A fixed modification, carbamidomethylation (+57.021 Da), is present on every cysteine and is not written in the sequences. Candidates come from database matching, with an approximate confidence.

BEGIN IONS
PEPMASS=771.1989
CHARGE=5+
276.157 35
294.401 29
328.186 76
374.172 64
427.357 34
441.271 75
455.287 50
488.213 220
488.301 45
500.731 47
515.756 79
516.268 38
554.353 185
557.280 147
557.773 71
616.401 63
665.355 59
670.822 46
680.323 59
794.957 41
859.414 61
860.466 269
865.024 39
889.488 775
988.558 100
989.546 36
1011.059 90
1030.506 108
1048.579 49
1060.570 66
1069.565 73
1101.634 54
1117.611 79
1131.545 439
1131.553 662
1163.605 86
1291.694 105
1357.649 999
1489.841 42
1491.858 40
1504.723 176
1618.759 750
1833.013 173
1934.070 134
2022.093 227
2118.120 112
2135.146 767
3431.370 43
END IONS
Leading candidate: IHSGRGTGTYTPEFNVNSTIMVVVKDSMVDKVIEK
Estimated probability: 99%
Modified residues: none; Explained intensity: 69%; Backbone bonds with an ion: 18 of 34; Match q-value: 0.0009; Protein match: Nitrogen regulatory protein P-II (NVIE_014550, A0A060HQ70); Protein's organism: Nitrososphaera viennensis
Matched peaks:
1357.65 → b13
2135.15 → y19
1618.76 → b15
1131.55 → b11
860.47 → y15++
488.21 → int PEFN
1504.72 → b14
1833.01 → y16
557.28 → b11-H2O++
1934.07 → y17
2118.12 → y19-NH3
1030.51 → b10
1291.69 → y11
1011.06 → y18++
1163.61 → y10
515.76 → b10++
1117.61 → y20++
557.77 → b11-NH3++
374.17 → int PEF
616.40 → y5
859.41 → b16++
1048.58 → y9
670.82 → b13-NH3++
488.30 → y4
1489.84 → y13
794.96 → y14++
516.27 → y9-NH3++
276.16 → y2

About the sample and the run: The sample under study is from Nitrososphaera viennensis EN76. Recorded for this sample: strain: EN76; material: cells; treatment: copper limitation (TETA chelator); time: 13 days; extract: TRIzol protein extract. Cleaved with trypsin. Tandem mass spectra were obtained on Q Exactive Plus. These are deconvoluted peaks, so an ion of higher charge, the precursor included, can appear at its 1+ m/z.